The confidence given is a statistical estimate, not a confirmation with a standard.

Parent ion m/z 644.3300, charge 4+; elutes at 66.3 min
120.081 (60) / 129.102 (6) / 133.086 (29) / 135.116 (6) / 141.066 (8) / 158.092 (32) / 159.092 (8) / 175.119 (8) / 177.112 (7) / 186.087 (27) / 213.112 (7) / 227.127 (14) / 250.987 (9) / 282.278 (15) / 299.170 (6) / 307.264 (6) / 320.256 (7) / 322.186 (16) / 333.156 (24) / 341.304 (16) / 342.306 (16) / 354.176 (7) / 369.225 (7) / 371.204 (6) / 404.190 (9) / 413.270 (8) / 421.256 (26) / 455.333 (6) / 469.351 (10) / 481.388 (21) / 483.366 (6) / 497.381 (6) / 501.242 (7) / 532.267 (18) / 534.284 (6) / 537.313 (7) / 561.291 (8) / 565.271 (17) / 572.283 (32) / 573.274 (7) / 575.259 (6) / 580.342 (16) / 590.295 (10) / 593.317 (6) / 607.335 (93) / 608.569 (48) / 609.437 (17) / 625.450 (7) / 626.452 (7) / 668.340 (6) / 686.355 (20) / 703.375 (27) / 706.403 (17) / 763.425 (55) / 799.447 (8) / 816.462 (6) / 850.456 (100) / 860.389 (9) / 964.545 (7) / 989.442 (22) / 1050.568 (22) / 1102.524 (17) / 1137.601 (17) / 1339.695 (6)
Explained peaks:
175.119: y1 +R
322.186: y2 +F
421.256: y3 +V
607.335: y4 +W
706.403: y5 +V
763.425: y6 +G
850.456: y7 +S
1050.568: y9 +SI
1137.601: y10 +S
561.291: y21(4+)
186.087: b2 +NA
333.156: b3 +F
404.190: b4 +A
590.295: b6 +SV
703.375: b7 +I
816.462: b8 +L
572.283: b6-H2O
686.355: b7-NH3
158.092: a2
120.081: imm F
159.092: imm W
Candidate sequences: {"NAFASVILFGTN(deam)NSSSISGVWVFR": 0.55, "NAFASVILFGTNN(deam)SSSISGVWVFR": 0.40}
The peaks do not settle the modification site.
Measured neutral mass: 2573.291 Da

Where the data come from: The sample under study is from Homo sapiens. Cleavage enzyme: trypsin. Frag. method: HCD.